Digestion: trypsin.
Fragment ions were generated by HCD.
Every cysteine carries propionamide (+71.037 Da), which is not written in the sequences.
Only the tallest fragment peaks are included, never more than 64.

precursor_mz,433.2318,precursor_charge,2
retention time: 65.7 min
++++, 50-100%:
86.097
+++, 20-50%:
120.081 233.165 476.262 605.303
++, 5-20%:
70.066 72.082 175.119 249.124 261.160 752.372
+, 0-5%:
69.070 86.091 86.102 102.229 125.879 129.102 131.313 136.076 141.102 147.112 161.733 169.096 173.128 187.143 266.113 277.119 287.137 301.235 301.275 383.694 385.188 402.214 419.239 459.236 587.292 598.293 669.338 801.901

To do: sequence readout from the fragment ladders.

The precursor at m/z 433.2318, charge 2+, has a neutral mass of 864.449 Da.

From a start of water plus a proton (19.018), the y ions read from the C-terminal end:
y1 175.119: +156.101 = R
y3 419.239: +244.120 = a gap that fits F + P, or L/I + M (order open)
y4 476.262: +57.023 = G
y5 605.303: +129.041 = E
y6 752.372: +147.069 = F
Intact peptide (MH+) less the final y ion: 113.08 = L/I

Putting the steps together: LFEG<gap 244.120>R. This is not a full sequence. Mass does not tell L from I, so L stands for either.

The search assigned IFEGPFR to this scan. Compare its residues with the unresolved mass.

244.120 Da is PF, whose residues add up to 244.121.
Whole peptide: calculated 864.449 Da, measured 864.449.

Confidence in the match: very likely, 95%
Marked peaks:
immonium P: 70.066
immonium L/I: 86.097
immonium F: 120.081
y1: 175.119
a2: 233.165
int(FE-CO): 249.124
b2: 261.160
int(FE): 277.119
y3-NH3: 402.214
y3: 419.239
y4-NH3: 459.236
y4: 476.262
y5-H2O: 587.292
y5: 605.303
y6: 752.372